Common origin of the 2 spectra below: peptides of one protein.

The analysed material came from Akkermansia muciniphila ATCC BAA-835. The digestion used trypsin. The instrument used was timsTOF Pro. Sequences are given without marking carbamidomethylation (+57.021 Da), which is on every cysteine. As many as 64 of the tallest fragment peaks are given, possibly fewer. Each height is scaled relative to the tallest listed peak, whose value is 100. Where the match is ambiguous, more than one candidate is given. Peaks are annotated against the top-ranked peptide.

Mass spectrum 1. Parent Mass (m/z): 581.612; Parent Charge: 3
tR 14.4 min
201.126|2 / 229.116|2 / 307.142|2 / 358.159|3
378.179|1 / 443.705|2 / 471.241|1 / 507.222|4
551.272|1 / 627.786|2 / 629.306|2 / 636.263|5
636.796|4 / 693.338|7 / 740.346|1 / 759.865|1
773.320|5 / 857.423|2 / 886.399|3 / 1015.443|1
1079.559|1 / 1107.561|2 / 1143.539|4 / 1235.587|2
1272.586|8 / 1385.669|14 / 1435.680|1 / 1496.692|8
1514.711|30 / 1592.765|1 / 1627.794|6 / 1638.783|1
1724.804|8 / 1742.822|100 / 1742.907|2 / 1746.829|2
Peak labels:
- p, 1742.822
- y12, 1514.711
- y11, 1385.669
- y10, 1272.586
- y12-H2O, 1496.692
- y11²⁺, 693.338
- y13, 1627.794
- y6, 773.320
- y5, 636.263
- y10²⁺, 636.796
- y9, 1143.539
- y4, 507.222
- b3, 358.159
- y7, 886.399
- b9, 1107.561
- b7, 857.423
- a2, 201.126
- b2, 229.116
- y7²⁺, 443.705
- y10-H2O²⁺, 627.786
- y2, 307.142
- y8, 1015.443
- b4, 471.241
- y3, 378.179
Proposed sequence: DLELEKELHEEACK
Posterior probability: 0.99
Other candidates: none

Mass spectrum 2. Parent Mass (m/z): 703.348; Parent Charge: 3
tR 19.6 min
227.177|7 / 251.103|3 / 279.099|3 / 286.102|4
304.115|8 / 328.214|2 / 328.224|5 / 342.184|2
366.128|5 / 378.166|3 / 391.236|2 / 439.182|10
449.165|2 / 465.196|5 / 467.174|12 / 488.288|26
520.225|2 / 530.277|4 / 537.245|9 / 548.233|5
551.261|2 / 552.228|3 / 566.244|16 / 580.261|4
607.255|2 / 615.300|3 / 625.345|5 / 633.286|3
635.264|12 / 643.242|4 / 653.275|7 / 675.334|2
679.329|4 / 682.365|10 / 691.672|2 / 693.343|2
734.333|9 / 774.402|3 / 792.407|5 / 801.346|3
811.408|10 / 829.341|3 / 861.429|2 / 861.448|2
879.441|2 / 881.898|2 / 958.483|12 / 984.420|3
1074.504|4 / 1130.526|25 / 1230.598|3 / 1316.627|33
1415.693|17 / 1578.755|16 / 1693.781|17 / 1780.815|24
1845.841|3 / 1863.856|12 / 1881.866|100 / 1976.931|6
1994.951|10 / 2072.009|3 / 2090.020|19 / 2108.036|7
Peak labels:
- y17, 1881.866
- y12, 1316.627
- y4, 488.288
- y10, 1130.526
- y16, 1780.815
- y13, 1415.693
- y15, 1693.781
- y14, 1578.755
- internal-TSDY, 467.174
- y17-H2O, 1863.856
- y8, 958.483
- y18, 1994.951
- y6, 682.365
- y7, 811.408
- internal-TSD, 304.115
- p, 2108.036
- b2, 227.177
- y18-H2O, 1976.931
- y5, 625.345
- b3, 328.224
- internal-SDY, 366.128
- internal-SDYV, 465.196
- b7, 792.407
- internal-TSD-H2O, 286.102
- b5, 530.277
- y11²⁺, 615.300
- internal-DYV, 378.166
- b7-H2O, 774.402
- internal-DY-CO, 251.103
- internal-DY, 279.099
- b8-H2O, 861.429
- b6, 693.343
- b8, 879.441
- internal-GDFE, 449.165
- b6-H2O, 675.334
- y16-H2O²⁺, 881.898
- internal-PML, 342.184
- y3, 391.236
Proposed sequence: LITSDYVSVGDFEGHPMLK
Posterior probability: 0.99
Other candidates: none

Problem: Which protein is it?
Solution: Fumarate hydratase class I (Amuc_2144, B2UPS4).

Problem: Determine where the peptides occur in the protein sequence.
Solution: LITSDYVSVGDFEGHPMLK (23-41), DLELEKELHEEACK (269-282).

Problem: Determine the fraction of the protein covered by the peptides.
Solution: That is 33 of 548 residues, so 6%.